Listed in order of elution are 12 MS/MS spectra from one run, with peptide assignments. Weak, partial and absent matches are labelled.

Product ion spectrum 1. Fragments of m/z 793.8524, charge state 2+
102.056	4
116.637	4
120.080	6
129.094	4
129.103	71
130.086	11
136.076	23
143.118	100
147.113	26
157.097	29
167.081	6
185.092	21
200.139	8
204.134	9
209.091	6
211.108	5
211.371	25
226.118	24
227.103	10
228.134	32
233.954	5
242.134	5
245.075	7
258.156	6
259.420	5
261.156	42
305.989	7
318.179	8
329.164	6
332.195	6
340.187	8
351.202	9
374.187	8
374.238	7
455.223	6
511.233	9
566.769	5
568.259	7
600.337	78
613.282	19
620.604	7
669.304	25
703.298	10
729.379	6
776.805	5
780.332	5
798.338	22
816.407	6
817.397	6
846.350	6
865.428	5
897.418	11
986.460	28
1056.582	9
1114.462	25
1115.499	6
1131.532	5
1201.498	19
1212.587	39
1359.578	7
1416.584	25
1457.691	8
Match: no confident match

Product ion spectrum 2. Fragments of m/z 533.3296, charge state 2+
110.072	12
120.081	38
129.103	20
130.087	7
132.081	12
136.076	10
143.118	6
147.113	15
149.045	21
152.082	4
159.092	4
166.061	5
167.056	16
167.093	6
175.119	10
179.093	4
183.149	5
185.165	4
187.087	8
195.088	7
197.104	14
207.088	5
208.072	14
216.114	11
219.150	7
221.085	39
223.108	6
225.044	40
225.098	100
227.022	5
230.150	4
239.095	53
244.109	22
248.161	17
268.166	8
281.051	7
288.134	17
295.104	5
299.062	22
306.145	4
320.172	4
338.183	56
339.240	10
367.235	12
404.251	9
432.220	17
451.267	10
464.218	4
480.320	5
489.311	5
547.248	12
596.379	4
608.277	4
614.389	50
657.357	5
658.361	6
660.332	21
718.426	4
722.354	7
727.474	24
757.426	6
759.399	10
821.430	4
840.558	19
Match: SHIIPLGVTK at M+1
Assignment confidence: 99%
Theoretical neutral mass: 1063.6390 Da
Share of listed intensity explained: 43%
Peaks accounted for:
110.072	12	immonium H
120.081	38	?
129.103	20	y1-H2O
130.087	7	y1-NH3
132.081	12	?
136.076	10	?
143.118	6	?
147.113	15	y1
149.045	21	?
152.082	4	?
159.092	4	?
166.061	5	?
167.056	16	?
167.093	6	?
175.119	10	?
179.093	4	?
183.149	5	?
185.165	4	?
187.087	8	?
195.088	7	?
197.104	14	a2
207.088	5	b2-H2O
208.072	14	?
216.114	11	?
219.150	7	?
221.085	39	?
223.108	6	?
225.044	40	?
225.098	100	b2
227.022	5	?
230.150	4	y2-H2O
239.095	53	?
244.109	22	?
248.161	17	y2
268.166	8	internal-PLG
281.051	7	?
288.134	17	?
295.104	5	?
299.062	22	?
306.145	4	?
320.172	4	b3-H2O
338.183	56	b3
339.240	10	?
367.235	12	internal-PLGV
404.251	9	y4
432.220	17	?
451.267	10	b4
464.218	4	?
480.320	5	?
489.311	5	y9²⁺
547.248	12	?
596.379	4	y6-H2O
608.277	4	?
614.389	50	y6
657.357	5	?
658.361	6	?
660.332	21	?
718.426	4	b7
722.354	7	?
727.474	24	y7
757.426	6	?
759.399	10	?
821.430	4	?
840.558	19	y8

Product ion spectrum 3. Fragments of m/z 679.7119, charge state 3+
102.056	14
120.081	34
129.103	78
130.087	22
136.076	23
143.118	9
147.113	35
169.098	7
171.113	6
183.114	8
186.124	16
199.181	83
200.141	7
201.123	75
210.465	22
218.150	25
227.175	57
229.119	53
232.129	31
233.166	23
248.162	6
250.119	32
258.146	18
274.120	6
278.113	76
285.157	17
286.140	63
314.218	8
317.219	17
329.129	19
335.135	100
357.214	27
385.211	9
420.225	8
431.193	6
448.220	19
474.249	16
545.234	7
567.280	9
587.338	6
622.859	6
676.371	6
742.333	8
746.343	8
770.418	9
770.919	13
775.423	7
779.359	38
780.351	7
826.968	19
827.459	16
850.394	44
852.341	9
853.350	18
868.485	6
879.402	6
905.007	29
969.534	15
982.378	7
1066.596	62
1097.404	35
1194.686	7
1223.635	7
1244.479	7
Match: VEGVIC(+57.02)K(+57.02)KPTGAFYIVAK
Assignment confidence: 80%
Other candidates: VEGVIC(+57.02)KK(+57.02)PTGAFYIVAK (10%)
The peaks do not settle the modification site.
Source protein: Aminotransferase (aspB, Q18BK6)
Species: Clostridioides difficile
Peaks accounted for under the best match:
102.056	14	immonium E
120.081	34	immonium F
129.103	78	y1-H2O
130.087	22	y1-NH3
136.076	23	immonium Y
143.118	9	?
147.113	35	y1
169.098	7	?
171.113	6	?
183.114	8	?
186.124	16	?
199.181	83	?
200.141	7	y2-H2O
201.123	75	a2
210.465	22	?
218.150	25	y2
227.175	57	?
229.119	53	b2
232.129	31	?
233.166	23	?
248.162	6	?
250.119	32	?
258.146	18	a3
274.120	6	?
278.113	76	?
285.157	17	?
286.140	63	b3
314.218	8	?
317.219	17	y3
329.129	19	?
335.135	100	?
357.214	27	a4
385.211	9	b4
420.225	8	?
431.193	6	?
448.220	19	?
474.249	16	internal-C(+57.02)K(+57.02)K
545.234	7	?
567.280	9	?
587.338	6	internal-IC(+57.02)K(+57.02)K
622.859	6	?
676.371	6	?
742.333	8	?
746.343	8	?
770.418	9	y13²⁺
770.919	13	y13²⁺ M+1
775.423	7	?
779.359	38	?
780.351	7	?
826.968	19	y14²⁺
827.459	16	?
850.394	44	?
852.341	9	?
853.350	18	?
868.485	6	y8
879.402	6	?
905.007	29	y16²⁺
969.534	15	y9
982.378	7	?
1066.596	62	y10
1097.404	35	?
1194.686	7	y11
1223.635	7	?
1244.479	7	?

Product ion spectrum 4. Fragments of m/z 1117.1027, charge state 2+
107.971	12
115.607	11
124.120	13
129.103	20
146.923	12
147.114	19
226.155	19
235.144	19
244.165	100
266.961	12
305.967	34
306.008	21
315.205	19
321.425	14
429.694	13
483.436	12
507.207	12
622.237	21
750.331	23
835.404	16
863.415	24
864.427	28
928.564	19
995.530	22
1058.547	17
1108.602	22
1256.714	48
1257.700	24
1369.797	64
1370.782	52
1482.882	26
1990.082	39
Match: VYDEDKIIVVRPNTQFAPK at M+1
Assignment confidence: 90%
Theoretical neutral mass: 2231.1950 Da
Share of listed intensity explained: 53%
Source protein: Phospholipase, patatin family (CD630_03300, Q18D71)
Species: Clostridioides difficile
Peaks accounted for:
107.971	12	?
115.607	11	?
124.120	13	?
129.103	20	y1-H2O
146.923	12	?
147.114	19	y1
226.155	19	y2-H2O
235.144	19	a2
244.165	100	y2
266.961	12	?
305.967	34	?
306.008	21	?
315.205	19	y3
321.425	14	?
429.694	13	?
483.436	12	?
507.207	12	b4
622.237	21	b5
750.331	23	b6
835.404	16	?
863.415	24	b7
864.427	28	?
928.564	19	?
995.530	22	?
1058.547	17	b9-NH3
1108.602	22	?
1256.714	48	y11
1257.700	24	?
1369.797	64	y12
1370.782	52	?
1482.882	26	y13
1990.082	39	?

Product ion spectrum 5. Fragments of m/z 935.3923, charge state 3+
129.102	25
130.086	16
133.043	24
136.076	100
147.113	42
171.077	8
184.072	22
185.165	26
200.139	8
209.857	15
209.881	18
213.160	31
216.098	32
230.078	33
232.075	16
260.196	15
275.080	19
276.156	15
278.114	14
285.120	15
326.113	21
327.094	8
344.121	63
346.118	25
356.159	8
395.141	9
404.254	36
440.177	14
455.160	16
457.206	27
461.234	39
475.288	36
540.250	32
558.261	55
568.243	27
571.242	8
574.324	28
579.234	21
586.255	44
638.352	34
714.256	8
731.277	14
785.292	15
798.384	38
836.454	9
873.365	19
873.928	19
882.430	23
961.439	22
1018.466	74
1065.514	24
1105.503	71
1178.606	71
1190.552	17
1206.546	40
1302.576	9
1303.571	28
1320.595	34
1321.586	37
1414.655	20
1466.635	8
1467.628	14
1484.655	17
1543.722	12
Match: NN(+0.98)NLNC(+57.02)AATNC(+57.02)AYNTSGYC(+57.02)YAGSIK at M+2
Assignment confidence: 65%
Other candidates: N(+0.98)NNLNC(+57.02)AATNC(+57.02)AYNTSGYC(+57.02)YAGSIK at M+2 (20%)
Source protein: DUF1540 domain-containing protein (CD630_23750, Q185P6)
Species: Clostridioides difficile
Peaks accounted for under the best match:
129.102	25	y1-H2O
130.086	16	y1-NH3
133.043	24	immonium C(cam)
136.076	100	immonium Y
147.113	42	y1
171.077	8	?
184.072	22	?
185.165	26	?
200.139	8	?
209.857	15	?
209.881	18	?
213.160	31	?
216.098	32	internal-TN
230.078	33	b2
232.075	16	internal-C(+57.02)A
260.196	15	y2
275.080	19	internal-NC(+57.02)
276.156	15	?
278.114	14	internal-YN
285.120	15	?
326.113	21	b3-H2O
327.094	8	b3-NH3
344.121	63	b3
346.118	25	internal-NC(+57.02)A
356.159	8	?
395.141	9	internal-C(+57.02)AY
404.254	36	y4
440.177	14	b4-NH3
455.160	16	?
457.206	27	b4
461.234	39	?
475.288	36	y5
540.250	32	?
558.261	55	?
568.243	27	?
571.242	8	b5
574.324	28	?
579.234	21	?
586.255	44	?
638.352	34	y6
714.256	8	b6-NH3
731.277	14	b6
785.292	15	b7-NH3
798.384	38	y7
836.454	9	?
873.365	19	b8
873.928	19	?
882.430	23	?
961.439	22	y8
1018.466	74	y9
1065.514	24	?
1105.503	71	y10
1178.606	71	?
1190.552	17	?
1206.546	40	y11
1302.576	9	y12-H2O
1303.571	28	y12-NH3
1320.595	34	y12
1321.586	37	?
1414.655	20	?
1466.635	8	y13-NH3
1467.628	14	y13-NH3 M+1
1484.655	17	?
1543.722	12	?

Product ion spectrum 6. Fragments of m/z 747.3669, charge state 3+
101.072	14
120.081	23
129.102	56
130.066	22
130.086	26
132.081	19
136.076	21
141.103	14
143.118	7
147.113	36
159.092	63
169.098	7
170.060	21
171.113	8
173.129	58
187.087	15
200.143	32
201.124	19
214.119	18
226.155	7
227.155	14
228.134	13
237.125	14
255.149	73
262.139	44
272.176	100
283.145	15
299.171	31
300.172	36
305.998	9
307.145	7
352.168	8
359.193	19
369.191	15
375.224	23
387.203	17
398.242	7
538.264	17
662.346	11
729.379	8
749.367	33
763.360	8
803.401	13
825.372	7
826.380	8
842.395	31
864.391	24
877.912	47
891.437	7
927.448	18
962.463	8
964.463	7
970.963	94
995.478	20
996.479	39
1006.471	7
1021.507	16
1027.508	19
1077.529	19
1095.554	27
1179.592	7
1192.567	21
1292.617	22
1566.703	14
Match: WLSVAGTGDRGYIN(+0.98)SSAEIDK
Assignment confidence: 99%
Theoretical neutral mass: 2239.0757 Da
Share of listed intensity explained: 55%
Source protein: Peroxiredoxin (cotE, Q18BV5)
Species: Clostridioides difficile
Peaks accounted for:
101.072	14	?
120.081	23	?
129.102	56	y1-H2O
130.066	22	?
130.086	26	y1-NH3
132.081	19	?
136.076	21	immonium Y
141.103	14	?
143.118	7	internal-VA-CO
147.113	36	y1
159.092	63	immonium W
169.098	7	?
170.060	21	?
171.113	8	internal-VA
173.129	58	internal-LS-CO
187.087	15	?
200.143	32	?
201.124	19	internal-LS
214.119	18	?
226.155	7	?
227.155	14	?
228.134	13	internal-VAG
237.125	14	?
255.149	73	?
262.139	44	y2
272.176	100	a2
283.145	15	?
299.171	31	?
300.172	36	b2
305.998	9	?
307.145	7	?
352.168	8	?
359.193	19	?
369.191	15	b3-H2O
375.224	23	y3
387.203	17	b3
398.242	7	?
538.264	17	?
662.346	11	?
729.379	8	?
749.367	33	y7
763.360	8	y14²⁺
803.401	13	?
825.372	7	?
826.380	8	?
842.395	31	y16²⁺
864.391	24	y8
877.912	47	y17²⁺
891.437	7	?
927.448	18	y18²⁺
962.463	8	?
964.463	7	?
970.963	94	y19²⁺
995.478	20	?
996.479	39	?
1006.471	7	?
1021.507	16	?
1027.508	19	y20²⁺
1077.529	19	?
1095.554	27	?
1179.592	7	?
1192.567	21	?
1292.617	22	?
1566.703	14	?

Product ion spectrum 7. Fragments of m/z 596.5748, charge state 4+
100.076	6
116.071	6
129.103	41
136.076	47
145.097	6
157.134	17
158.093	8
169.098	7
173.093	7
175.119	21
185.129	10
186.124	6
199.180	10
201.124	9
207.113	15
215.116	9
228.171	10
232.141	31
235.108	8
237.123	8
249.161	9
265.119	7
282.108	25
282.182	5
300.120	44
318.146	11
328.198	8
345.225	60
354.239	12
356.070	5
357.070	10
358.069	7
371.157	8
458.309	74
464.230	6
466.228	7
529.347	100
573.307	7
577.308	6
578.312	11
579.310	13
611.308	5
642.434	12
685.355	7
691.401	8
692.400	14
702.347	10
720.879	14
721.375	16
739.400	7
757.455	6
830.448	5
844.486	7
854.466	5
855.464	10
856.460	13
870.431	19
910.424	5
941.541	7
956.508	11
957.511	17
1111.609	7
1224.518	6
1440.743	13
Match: VKDMVEKPAIEEAPSDIAILGR at M+2
Assignment confidence: 98%
Theoretical neutral mass: 2380.2672 Da
Share of listed intensity explained: 60%
Source protein: UTP--glucose-1-phosphate uridylyltransferase (gtaB, Q183E9)
Species: Clostridioides difficile
Peaks accounted for:
100.076	6	?
116.071	6	?
129.103	41	?
136.076	47	?
145.097	6	?
157.134	17	internal-AI-CO
158.093	8	y1-NH3
169.098	7	internal-PA
173.093	7	?
175.119	21	y1
185.129	10	internal-AI
186.124	6	?
199.180	10	?
201.124	9	?
207.113	15	?
215.116	9	y2-NH3
228.171	10	b2
232.141	31	y2
235.108	8	?
237.123	8	?
249.161	9	?
265.119	7	?
282.108	25	internal-PSD-H2O
282.182	5	internal-PAI
300.120	44	internal-PSD
318.146	11	?
328.198	8	y3-NH3
345.225	60	y3
354.239	12	?
356.070	5	?
357.070	10	?
358.069	7	?
371.157	8	internal-APSD
458.309	74	y4
464.230	6	?
466.228	7	?
529.347	100	y5
573.307	7	b5
577.308	6	?
578.312	11	?
579.310	13	?
611.308	5	internal-PAIEEA
642.434	12	y6
685.355	7	b12²⁺
691.401	8	?
692.400	14	?
702.347	10	b6
720.879	14	b13²⁺
721.375	16	b13²⁺ M+1
739.400	7	?
757.455	6	y7
830.448	5	b7
844.486	7	y8
854.466	5	?
855.464	10	?
856.460	13	?
870.431	19	b16²⁺
910.424	5	?
941.541	7	y9
956.508	11	?
957.511	17	?
1111.609	7	?
1224.518	6	?
1440.743	13	b13

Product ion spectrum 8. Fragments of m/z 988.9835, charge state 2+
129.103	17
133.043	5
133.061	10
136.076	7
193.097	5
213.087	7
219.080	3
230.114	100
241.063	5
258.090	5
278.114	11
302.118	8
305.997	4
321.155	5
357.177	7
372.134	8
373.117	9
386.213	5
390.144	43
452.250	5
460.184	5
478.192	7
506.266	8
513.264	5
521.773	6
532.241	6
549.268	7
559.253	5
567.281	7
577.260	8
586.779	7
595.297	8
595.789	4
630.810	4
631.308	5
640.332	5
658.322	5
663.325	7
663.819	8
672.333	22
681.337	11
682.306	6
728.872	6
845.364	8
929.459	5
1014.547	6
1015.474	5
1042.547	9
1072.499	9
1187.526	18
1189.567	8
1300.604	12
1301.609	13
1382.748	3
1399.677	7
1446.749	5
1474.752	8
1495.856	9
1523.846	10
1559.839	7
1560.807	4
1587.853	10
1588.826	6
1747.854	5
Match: QTRPAFGGNIM(+15.99)ATIIC(+57.02)PN
Assignment confidence: 98%
Theoretical neutral mass: 1975.9608 Da
Share of listed intensity explained: 56%
Source protein: Alpha-subunit of electron transfer flavoprotein (etfA1, Q188I8)
Species: Clostridioides difficile
Termini: one end was not made by the enzyme
Peaks accounted for:
129.103	17	?
133.043	5	immonium C(cam)
133.061	10	y1
136.076	7	?
193.097	5	?
213.087	7	b2-NH3
219.080	3	internal-M(+15.99)A
230.114	100	b2
241.063	5	?
258.090	5	internal-C(+57.02)P
278.114	11	?
302.118	8	?
305.997	4	?
321.155	5	?
357.177	7	?
372.134	8	y3-H2O
373.117	9	y3-NH3
386.213	5	b3
390.144	43	y3
452.250	5	?
460.184	5	?
478.192	7	?
506.266	8	?
513.264	5	b10-NH3²⁺
521.773	6	b10²⁺
532.241	6	?
549.268	7	?
559.253	5	?
567.281	7	?
577.260	8	?
586.779	7	b11-NH3²⁺
595.297	8	b11²⁺
595.789	4	?
630.810	4	b12²⁺
631.308	5	b12²⁺ M+1
640.332	5	?
658.322	5	?
663.325	7	?
663.819	8	?
672.333	22	b13-H2O²⁺
681.337	11	b13²⁺
682.306	6	?
728.872	6	b14-H2O²⁺
845.364	8	?
929.459	5	b9
1014.547	6	a10
1015.474	5	?
1042.547	9	b10
1072.499	9	?
1187.526	18	?
1189.567	8	b11
1300.604	12	?
1301.609	13	?
1382.748	3	?
1399.677	7	?
1446.749	5	a14
1474.752	8	b14
1495.856	9	?
1523.846	10	?
1559.839	7	a15
1560.807	4	?
1587.853	10	b15
1588.826	6	?
1747.854	5	b16

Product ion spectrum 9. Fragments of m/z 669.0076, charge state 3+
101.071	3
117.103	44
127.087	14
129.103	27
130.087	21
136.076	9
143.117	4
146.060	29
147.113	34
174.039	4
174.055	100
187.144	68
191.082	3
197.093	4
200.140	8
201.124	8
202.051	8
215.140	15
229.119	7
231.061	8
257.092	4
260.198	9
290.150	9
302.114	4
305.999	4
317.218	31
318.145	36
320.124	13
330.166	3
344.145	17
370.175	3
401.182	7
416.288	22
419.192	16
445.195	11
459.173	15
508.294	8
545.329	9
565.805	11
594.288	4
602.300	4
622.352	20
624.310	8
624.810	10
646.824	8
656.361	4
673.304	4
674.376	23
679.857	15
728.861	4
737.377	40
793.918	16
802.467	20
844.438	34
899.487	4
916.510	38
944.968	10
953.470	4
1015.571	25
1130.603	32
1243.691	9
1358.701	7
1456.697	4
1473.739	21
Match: VW(+31.99)TIDDLDVNKEEVGLK
Assignment confidence: 90%
Theoretical neutral mass: 2004.0052 Da
Share of listed intensity explained: 72%
Source protein: Electron transfer flavoprotein small subunit (etfB1, Q188I4)
Species: Clostridioides difficile
Peaks accounted for:
101.071	3	?
117.103	44	?
127.087	14	?
129.103	27	y1-H2O
130.087	21	y1-NH3
136.076	9	?
143.117	4	?
146.060	29	?
147.113	34	y1
174.039	4	?
174.055	100	?
187.144	68	internal-TI-CO
191.082	3	?
197.093	4	?
200.140	8	?
201.124	8	internal-ID-CO
202.051	8	?
215.140	15	internal-TI
229.119	7	internal-ID
231.061	8	internal-DD
257.092	4	?
260.198	9	y2
290.150	9	a2
302.114	4	internal-W(+31.99)T-H2O
305.999	4	?
317.218	31	y3
318.145	36	b2
320.124	13	internal-W(+31.99)T
330.166	3	internal-TID
344.145	17	internal-IDD
370.175	3	?
401.182	7	b3-H2O
416.288	22	y4
419.192	16	b3
445.195	11	internal-TIDD
459.173	15	internal-DDLD
508.294	8	y9²⁺
545.329	9	y5
565.805	11	y10²⁺
594.288	4	?
602.300	4	?
622.352	20	y11²⁺
624.310	8	?
624.810	10	?
646.824	8	?
656.361	4	y6-H2O
673.304	4	?
674.376	23	y6
679.857	15	y12²⁺
728.861	4	y13-NH3²⁺
737.377	40	y13²⁺
793.918	16	y14²⁺
802.467	20	y7
844.438	34	y15²⁺
899.487	4	y8-NH3
916.510	38	y8
944.968	10	y16-NH3²⁺
953.470	4	y16²⁺
1015.571	25	y9
1130.603	32	y10
1243.691	9	y11
1358.701	7	y12
1456.697	4	?
1473.739	21	y13

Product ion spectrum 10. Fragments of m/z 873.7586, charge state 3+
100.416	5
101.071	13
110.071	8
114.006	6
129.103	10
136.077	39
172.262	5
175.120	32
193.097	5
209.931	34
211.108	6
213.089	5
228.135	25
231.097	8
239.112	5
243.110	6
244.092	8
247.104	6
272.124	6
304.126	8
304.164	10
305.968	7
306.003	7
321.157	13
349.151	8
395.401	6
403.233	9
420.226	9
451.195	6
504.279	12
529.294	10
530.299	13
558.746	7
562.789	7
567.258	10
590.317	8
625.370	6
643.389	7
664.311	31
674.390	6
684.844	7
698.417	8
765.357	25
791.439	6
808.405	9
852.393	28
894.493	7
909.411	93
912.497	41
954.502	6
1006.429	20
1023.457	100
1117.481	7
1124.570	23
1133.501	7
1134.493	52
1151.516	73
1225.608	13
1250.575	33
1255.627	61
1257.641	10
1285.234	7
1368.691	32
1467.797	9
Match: GAGYVLIHTPDMIVQNGSTC(+57.02)TVER at M+1
Assignment confidence: 99%
Theoretical neutral mass: 2617.2629 Da
Share of listed intensity explained: 75%
Source protein: Glycine reductase complex component C subunit beta (Protein PC beta) (grdC, Q185M4)
Species: Clostridioides difficile
Peaks accounted for:
100.416	5	?
101.071	13	a2
110.071	8	immonium H
114.006	6	?
129.103	10	?
136.077	39	immonium Y
172.262	5	?
175.120	32	y1
193.097	5	?
209.931	34	?
211.108	6	?
213.089	5	internal-PD
228.135	25	internal-VQ
231.097	8	?
239.112	5	?
243.110	6	internal-QN
244.092	8	?
247.104	6	?
272.124	6	?
304.126	8	?
304.164	10	y2
305.968	7	?
306.003	7	?
321.157	13	a4
349.151	8	b4
395.401	6	?
403.233	9	y3
420.226	9	?
451.195	6	internal-HTPD
504.279	12	y4
529.294	10	?
530.299	13	?
558.746	7	?
562.789	7	b11²⁺
567.258	10	y10-H2O²⁺
590.317	8	?
625.370	6	?
643.389	7	?
664.311	31	y5
674.390	6	b7
684.844	7	?
698.417	8	?
765.357	25	y6
791.439	6	?
808.405	9	?
852.393	28	y7
894.493	7	b9-H2O
909.411	93	y8
912.497	41	b9
954.502	6	?
1006.429	20	y9-NH3
1023.457	100	y9
1117.481	7	?
1124.570	23	b11
1133.501	7	y10-H2O
1134.493	52	y10-NH3
1151.516	73	y10
1225.608	13	?
1250.575	33	y11
1255.627	61	b12
1257.641	10	?
1285.234	7	?
1368.691	32	b13
1467.797	9	?

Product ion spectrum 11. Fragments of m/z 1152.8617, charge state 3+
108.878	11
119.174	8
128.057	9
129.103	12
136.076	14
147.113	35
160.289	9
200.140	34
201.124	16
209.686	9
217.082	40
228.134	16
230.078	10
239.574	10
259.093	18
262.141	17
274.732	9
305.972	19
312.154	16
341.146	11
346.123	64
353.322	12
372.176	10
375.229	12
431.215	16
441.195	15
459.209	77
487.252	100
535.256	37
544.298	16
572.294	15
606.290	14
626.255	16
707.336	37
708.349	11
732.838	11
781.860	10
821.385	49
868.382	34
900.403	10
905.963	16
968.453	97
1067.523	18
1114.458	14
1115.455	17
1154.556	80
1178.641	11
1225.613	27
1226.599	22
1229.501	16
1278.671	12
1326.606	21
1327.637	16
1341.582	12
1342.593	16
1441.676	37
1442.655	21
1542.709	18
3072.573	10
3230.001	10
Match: ISEEIPFEHDIEMDNLTDTASVFNTAC(+57.02)IDK at M+2
Assignment confidence: 95%
Theoretical neutral mass: 3453.5592 Da
Share of listed intensity explained: 62%
Source protein: Spore coat protein (sipL, Q181G7)
Species: Clostridioides difficile
Peaks accounted for:
108.878	11	?
119.174	8	?
128.057	9	?
129.103	12	y1-H2O
136.076	14	?
147.113	35	y1
160.289	9	?
200.140	34	internal-NL-CO
201.124	16	b2
209.686	9	?
217.082	40	internal-SE
228.134	16	internal-NL
230.078	10	internal-DN
239.574	10	?
259.093	18	internal-EE
262.141	17	y2
274.732	9	?
305.972	19	?
312.154	16	b3-H2O
341.146	11	?
346.123	64	internal-SEE
353.322	12	?
372.176	10	internal-EEI
375.229	12	y3
431.215	16	a4
441.195	15	b4-H2O
459.209	77	b4
487.252	100	?
535.256	37	y4
544.298	16	a5
572.294	15	b5
606.290	14	y5
626.255	16	internal-PFEHD
707.336	37	y6
708.349	11	?
732.838	11	?
781.860	10	?
821.385	49	y7
868.382	34	?
900.403	10	b15²⁺
905.963	16	?
968.453	97	y8
1067.523	18	y9
1114.458	14	?
1115.455	17	?
1154.556	80	y10
1178.641	11	?
1225.613	27	?
1226.599	22	?
1229.501	16	?
1278.671	12	?
1326.606	21	?
1327.637	16	?
1341.582	12	?
1342.593	16	?
1441.676	37	y13
1442.655	21	?
1542.709	18	y14
3072.573	10	?
3230.001	10	?

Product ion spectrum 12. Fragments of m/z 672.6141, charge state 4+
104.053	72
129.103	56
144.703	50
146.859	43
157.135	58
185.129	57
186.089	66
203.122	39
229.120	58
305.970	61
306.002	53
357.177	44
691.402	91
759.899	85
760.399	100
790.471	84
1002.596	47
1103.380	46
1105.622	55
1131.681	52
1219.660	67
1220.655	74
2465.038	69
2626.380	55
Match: ALVEQLVGQMVGELDTNVVSETVKK at M+1
Assignment confidence: 55%
Peaks accounted for:
104.053	72	immonium M
129.103	56	y1-H2O
144.703	50	?
146.859	43	?
157.135	58	a2
185.129	57	b2
186.089	66	?
203.122	39	?
229.120	58	?
305.970	61	?
306.002	53	?
357.177	44	internal-VEQ
691.402	91	y6
759.899	85	?
760.399	100	?
790.471	84	y7
1002.596	47	?
1103.380	46	?
1105.622	55	?
1131.681	52	?
1219.660	67	y11
1220.655	74	y11 M+1
2465.038	69	?
2626.380	55	?

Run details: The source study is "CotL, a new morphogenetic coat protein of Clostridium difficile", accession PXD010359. Sample species: Clostridioides difficile 630. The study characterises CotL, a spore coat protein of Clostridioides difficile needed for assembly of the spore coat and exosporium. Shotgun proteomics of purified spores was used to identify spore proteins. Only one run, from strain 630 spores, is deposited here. Protein digestion was performed with trypsin. Fragmentation: HCD; instrument: Q Exactive HF.